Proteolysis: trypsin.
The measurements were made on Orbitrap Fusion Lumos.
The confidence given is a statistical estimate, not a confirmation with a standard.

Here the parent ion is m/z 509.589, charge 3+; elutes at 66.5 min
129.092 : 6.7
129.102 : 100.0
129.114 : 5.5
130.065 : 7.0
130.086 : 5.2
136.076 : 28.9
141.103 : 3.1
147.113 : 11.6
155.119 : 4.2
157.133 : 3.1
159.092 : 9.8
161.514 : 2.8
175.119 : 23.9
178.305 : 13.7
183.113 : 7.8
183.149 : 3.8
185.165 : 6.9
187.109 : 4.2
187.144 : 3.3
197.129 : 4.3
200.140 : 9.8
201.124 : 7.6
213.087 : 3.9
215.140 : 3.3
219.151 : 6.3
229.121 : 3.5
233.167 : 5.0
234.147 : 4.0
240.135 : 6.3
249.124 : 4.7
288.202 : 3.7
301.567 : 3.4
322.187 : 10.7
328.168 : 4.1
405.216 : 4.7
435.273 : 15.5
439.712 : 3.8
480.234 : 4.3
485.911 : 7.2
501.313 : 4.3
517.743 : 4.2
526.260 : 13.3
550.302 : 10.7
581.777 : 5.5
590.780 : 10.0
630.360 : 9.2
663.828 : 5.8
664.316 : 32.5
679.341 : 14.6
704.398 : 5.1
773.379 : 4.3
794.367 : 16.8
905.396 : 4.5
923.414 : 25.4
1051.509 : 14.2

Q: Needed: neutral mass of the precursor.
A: Neutral mass: 1525.745 Da; formula: (m/z − 1.00728) × 3.

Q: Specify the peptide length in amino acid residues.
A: Residues: 12.

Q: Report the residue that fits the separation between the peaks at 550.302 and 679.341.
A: The separation is 129.039, consistent with glutamate (E) at residue mass 129.043.

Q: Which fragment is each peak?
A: 175.119 [y1 +R]; 322.187 [y2 +F]; 435.273 [y3 +L]; 550.302 [y4 +D]; 679.341 [y5 +E]; 794.367 [y6 +N[+0.9840]]; 923.414 [y7 +E]; 1051.509 [y8 +K]; 526.260 [y8²⁺]; 590.780 [y9²⁺ +E]; 664.316 [y10²⁺ +F]; 485.911 [y11³⁺ +K]; 200.140 [b2 +AK]; 905.396 [y7-H2O]; 517.743 [y8-NH3²⁺]; 581.777 [y9-H2O²⁺]; 183.113 [b2-NH3]; 480.234 [b8-H2O²⁺]; 201.124 [internal DL-CO]; 229.121 [internal DL]; 405.216 [internal KFE]; 129.114 [immonium R]

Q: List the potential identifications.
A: AKFEKEN[+0.9840]EDLFR [firm]